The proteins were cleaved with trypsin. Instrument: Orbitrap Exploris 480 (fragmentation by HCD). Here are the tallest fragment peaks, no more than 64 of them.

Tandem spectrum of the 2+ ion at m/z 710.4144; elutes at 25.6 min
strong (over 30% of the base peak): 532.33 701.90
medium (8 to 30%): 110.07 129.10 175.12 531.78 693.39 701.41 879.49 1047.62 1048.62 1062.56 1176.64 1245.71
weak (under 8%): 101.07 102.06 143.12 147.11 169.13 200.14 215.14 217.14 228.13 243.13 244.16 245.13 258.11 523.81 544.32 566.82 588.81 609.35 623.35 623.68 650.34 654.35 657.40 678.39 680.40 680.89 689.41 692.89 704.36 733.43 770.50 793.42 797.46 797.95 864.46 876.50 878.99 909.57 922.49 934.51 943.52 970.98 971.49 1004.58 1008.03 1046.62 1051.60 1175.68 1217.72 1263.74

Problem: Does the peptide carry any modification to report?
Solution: No.

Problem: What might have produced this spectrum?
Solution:
1. NLEHRLLQQLR [near certain]

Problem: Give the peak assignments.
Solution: 101.07 -> immonium Q; 102.06 -> immonium E; 110.07 -> immonium H; 175.12 -> y(1); 200.14 -> a(2); 215.14 -> internal-LE-CO; 228.13 -> b(2); 243.13 -> internal-LE; 523.81 -> y(8)-NH3++; 532.33 -> y(8)++; 544.32 -> y(4); 566.82 -> b(9)++; 623.35 -> b(10)++; 650.34 -> b(5); 657.40 -> y(5); 701.41 -> p-H2O++; 701.90 -> p-NH3++; 770.50 -> y(6); 876.50 -> b(7); 909.57 -> y(7)-NH3; 1004.58 -> b(8); 1046.62 -> y(8)-NH3; 1175.68 -> y(9)-NH3; 1217.72 -> a(10); 1245.71 -> b(10)
Likely also present: LMNPTADVFEKR [z=2] - 245.13 -> b(2); 678.39 -> y(5); 793.42 -> y(6); 864.46 -> y(7); 1062.56 -> y(9)